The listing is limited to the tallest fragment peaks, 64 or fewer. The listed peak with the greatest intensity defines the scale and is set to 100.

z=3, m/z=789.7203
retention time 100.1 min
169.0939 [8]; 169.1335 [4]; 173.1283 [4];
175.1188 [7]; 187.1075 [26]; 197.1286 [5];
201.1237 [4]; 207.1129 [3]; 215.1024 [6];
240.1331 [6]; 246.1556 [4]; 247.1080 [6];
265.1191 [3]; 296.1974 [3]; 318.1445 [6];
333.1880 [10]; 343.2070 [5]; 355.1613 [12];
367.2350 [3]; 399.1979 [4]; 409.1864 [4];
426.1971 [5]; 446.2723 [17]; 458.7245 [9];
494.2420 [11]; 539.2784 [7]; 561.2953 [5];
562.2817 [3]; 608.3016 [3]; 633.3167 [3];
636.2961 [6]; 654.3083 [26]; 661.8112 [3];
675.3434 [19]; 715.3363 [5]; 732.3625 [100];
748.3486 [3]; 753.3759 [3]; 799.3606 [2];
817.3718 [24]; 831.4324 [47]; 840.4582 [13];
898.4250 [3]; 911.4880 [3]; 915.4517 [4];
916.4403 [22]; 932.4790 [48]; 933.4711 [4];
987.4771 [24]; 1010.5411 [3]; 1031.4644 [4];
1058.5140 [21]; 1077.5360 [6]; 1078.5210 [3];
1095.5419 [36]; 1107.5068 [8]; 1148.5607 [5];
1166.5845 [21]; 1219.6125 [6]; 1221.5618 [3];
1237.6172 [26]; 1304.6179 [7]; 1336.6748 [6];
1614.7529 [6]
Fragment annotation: 175.1188 = y1 | 246.1556 = y2 | 333.1880 = y3 | 446.2723 = y4 | 561.2953 = y5 | 675.3434 = y6 | 732.3625 = y7 | 831.4324 = y8 | 932.4790 = y9 | 1095.5419 = y10 | 1166.5845 = y11 | 1237.6172 = y12 | 1336.6748 = y13 | 215.1024 = b2 | 753.3759 = b8 | 1031.4644 = b10 | 715.3363 = y7-NH3 | 915.4517 = y9-NH3 | 1077.5360 = y10-H2O | 1078.5210 = y10-NH3 | 1148.5607 = y11-H2O | 1219.6125 = y12-H2O | 187.1075 = a2 | 169.1335 = internal VP-CO | 173.1283 = internal TV-CO | 197.1286 = internal VP | 201.1237 = internal TV | 240.1331 = internal PAA | 247.1080 = internal YT-H2O | 265.1191 = internal YT | 355.1613 = internal PAAD | 426.1971 = internal PAADA | 539.2784 = internal PAADAL
Shortlist:
  DVPAADALDYVAAYTVGNDISAR [98%]
Modified residues: none | Molecular formula: C103H159N27O37 | Calculated monoisotopic mass: 2366.1390 Da | From protein: Fumarylacetoacetase-like C-terminal domain-containing protein (SMACR_09574, A0A8S8ZB84) | Residues: 148-170 | Organism: Sordaria macrospora | Neutral mass: 2366.139 Da

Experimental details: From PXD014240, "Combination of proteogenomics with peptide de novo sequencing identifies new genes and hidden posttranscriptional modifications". This sample is of Sordaria macrospora origin. Sample details: strain: R19027 (wild type); genotype: wild type; genome: PRJNA391581; material: mycelium; time: 7 days; medium: BMM liquid medium; method: trypsin digestion, pH 8. Digestion enzyme: trypsin.